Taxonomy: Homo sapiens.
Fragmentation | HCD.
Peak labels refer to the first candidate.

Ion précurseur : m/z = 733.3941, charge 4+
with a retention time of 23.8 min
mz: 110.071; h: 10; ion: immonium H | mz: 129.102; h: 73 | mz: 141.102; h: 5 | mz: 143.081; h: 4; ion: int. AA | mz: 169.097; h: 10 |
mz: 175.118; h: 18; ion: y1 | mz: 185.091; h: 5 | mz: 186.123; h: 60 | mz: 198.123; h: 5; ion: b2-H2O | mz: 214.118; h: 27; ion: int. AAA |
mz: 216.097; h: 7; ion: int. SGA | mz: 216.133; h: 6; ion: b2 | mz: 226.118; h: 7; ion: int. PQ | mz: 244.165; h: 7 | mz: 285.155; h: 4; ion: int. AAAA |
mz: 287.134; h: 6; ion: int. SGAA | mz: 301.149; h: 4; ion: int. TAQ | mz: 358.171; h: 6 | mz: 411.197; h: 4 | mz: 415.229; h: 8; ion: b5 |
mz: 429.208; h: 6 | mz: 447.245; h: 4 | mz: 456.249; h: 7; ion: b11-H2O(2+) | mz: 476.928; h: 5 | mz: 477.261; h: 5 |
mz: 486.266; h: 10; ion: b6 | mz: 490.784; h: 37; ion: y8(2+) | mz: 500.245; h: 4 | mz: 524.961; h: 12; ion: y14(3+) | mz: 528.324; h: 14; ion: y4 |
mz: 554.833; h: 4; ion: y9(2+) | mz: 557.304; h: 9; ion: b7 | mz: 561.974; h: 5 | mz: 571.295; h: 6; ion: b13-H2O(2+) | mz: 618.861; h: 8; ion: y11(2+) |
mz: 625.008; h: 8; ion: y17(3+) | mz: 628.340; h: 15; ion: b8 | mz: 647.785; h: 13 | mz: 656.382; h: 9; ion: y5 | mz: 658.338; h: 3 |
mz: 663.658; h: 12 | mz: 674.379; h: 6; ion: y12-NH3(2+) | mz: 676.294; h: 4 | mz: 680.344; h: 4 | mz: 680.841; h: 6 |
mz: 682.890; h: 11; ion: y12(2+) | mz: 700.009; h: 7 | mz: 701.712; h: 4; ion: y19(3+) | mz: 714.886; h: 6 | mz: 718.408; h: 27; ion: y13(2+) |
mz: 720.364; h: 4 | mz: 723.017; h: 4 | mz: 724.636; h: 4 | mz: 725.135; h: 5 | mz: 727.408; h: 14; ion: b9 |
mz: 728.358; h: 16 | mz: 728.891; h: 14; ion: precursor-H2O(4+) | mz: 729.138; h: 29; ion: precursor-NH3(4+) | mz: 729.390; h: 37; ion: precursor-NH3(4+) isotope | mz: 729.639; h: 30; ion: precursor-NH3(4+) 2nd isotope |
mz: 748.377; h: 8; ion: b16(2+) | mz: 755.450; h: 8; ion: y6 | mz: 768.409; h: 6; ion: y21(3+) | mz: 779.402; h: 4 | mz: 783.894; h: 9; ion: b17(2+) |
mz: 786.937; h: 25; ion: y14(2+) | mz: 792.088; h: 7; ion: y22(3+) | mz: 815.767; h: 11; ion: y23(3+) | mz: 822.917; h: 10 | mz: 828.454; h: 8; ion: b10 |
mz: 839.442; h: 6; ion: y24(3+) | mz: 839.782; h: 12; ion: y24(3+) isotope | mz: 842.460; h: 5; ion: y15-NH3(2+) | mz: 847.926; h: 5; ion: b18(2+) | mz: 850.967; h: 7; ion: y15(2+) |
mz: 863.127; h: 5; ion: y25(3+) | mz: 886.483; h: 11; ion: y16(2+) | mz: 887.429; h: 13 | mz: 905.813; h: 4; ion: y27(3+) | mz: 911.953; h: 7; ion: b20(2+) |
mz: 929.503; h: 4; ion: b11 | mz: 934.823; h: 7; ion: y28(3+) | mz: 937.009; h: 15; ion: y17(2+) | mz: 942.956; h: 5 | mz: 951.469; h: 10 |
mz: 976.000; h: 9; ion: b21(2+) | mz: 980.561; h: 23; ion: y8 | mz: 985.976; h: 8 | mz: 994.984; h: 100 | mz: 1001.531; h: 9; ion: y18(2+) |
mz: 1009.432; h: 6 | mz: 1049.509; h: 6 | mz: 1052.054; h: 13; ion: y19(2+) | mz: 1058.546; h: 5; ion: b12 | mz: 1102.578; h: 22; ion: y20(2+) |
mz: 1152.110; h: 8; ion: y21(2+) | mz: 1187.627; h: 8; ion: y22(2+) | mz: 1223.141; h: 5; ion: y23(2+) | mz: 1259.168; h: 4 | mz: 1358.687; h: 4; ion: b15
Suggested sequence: KSGAAAAAVTTETAQHAQGAKPQVQPQKR, very strong, 99%
PTMs: none
Molecular formula: C123H208N42O41
Matched intensity: 60%
Protein: Ferrochelatase, mitochondrial (FECH, P22830)
Location: 37-65
Protein's organism: Homo sapiens
Precursor neutral mass: 2929.547 Da